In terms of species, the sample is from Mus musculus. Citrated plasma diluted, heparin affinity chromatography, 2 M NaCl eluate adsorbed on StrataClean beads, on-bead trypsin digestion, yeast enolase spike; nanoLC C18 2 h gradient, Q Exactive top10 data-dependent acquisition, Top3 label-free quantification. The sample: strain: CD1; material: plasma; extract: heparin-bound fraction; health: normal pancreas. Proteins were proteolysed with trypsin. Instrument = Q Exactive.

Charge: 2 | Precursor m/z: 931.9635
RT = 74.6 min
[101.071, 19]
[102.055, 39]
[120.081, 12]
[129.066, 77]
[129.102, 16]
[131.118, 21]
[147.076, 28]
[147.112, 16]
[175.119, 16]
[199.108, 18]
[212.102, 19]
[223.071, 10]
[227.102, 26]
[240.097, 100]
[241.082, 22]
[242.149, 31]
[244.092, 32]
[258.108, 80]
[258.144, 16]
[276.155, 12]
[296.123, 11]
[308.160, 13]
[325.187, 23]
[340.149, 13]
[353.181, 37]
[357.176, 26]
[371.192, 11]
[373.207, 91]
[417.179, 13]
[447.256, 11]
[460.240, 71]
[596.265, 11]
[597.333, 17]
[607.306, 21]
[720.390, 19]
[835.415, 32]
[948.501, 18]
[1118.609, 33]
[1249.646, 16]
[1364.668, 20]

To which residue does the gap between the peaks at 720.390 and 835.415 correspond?
The observed gap, 115.025, agrees with the residue mass of aspartate (D), 115.027.

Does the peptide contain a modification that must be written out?
No, there is none to report.

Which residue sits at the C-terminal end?
Lysine, i.e. K.

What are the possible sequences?
EQLQDMGLIDLFSPEK
How sure: near certain, 99%
Close rivals: n/a

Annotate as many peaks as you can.
b2-H2O 240.097, y3 373.207, b2 258.108, y4 460.240, a1 102.055, b3-H2O 353.181, y10 1118.609, internal QD 244.092, y7 835.415, internal QL 242.149, internal LQD 357.176, internal PE 227.102, b2-NH3 241.082, y5 607.306, y12 1364.668, imm(Q) 101.071, y6 720.390, y8 948.501, internal PE-CO 199.108, y1 147.112, y1-H2O 129.102, y11 1249.646, y2-H2O 258.144, internal DMGL 417.179, y2 276.155, imm(F) 120.081, b3 371.192, b5-H2O 596.265

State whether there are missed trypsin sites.
Count: 0.

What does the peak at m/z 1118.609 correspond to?
Peak at m/z 1118.609, assigned y10: the last 10 residues (GLIDLFSPEK), charge 1+.

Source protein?
Antithrombin-III (Serpinc1, P32261), residues 366 to 381.

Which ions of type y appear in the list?
y1, y2, y3, y4, y5, y6, y7, y8, y10, y11 and y12.